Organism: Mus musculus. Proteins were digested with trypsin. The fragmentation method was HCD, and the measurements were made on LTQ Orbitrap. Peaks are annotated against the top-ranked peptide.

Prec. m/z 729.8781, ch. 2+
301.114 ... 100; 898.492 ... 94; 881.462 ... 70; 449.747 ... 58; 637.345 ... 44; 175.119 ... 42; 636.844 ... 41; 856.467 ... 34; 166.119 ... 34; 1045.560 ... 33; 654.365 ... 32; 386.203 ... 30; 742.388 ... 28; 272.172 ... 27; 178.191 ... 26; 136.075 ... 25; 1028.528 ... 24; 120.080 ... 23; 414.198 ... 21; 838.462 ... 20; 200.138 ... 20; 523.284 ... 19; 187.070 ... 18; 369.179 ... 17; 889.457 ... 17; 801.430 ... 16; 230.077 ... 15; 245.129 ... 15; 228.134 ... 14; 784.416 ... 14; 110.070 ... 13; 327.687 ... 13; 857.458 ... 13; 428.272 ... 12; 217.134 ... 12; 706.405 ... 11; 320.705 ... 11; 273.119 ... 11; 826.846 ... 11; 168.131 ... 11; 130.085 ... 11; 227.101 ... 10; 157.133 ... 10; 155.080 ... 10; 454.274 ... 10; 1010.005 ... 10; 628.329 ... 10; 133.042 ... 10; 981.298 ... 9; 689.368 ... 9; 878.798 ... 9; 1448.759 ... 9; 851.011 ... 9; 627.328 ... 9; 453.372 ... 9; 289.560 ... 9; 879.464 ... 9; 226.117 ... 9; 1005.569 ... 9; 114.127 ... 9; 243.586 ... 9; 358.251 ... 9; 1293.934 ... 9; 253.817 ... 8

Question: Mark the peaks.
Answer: 175.119 is y1+ +R; 272.172 is y2+ +P; 428.272 is y3+ +R; 654.365 is y5+ +PE; 801.430 is y6+ +F; 898.492 is y7+ +P; 449.747 is y7++; 1045.560 is y8+ +F; 523.284 is y8++; 636.844 is y10++ +NI; 187.070 is b2+ +AD; 301.114 is b3+ +N; 414.198 is b4+ +I; 637.345 is y5-NH3+; 784.416 is y6-NH3+; 881.462 is y7-NH3+; 1028.528 is y8-NH3+; 628.329 is y10-NH3++; 273.119 is a3+; 386.203 is a4+; 200.138 is int. NI-CO; 217.134 is int. FP-CO; 227.101 is int. PE; 228.134 is int. NI; 230.077 is int. DN; 245.129 is int. FP; 120.080 is imm F

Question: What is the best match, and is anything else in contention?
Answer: ADNIFPFPERPR (99%)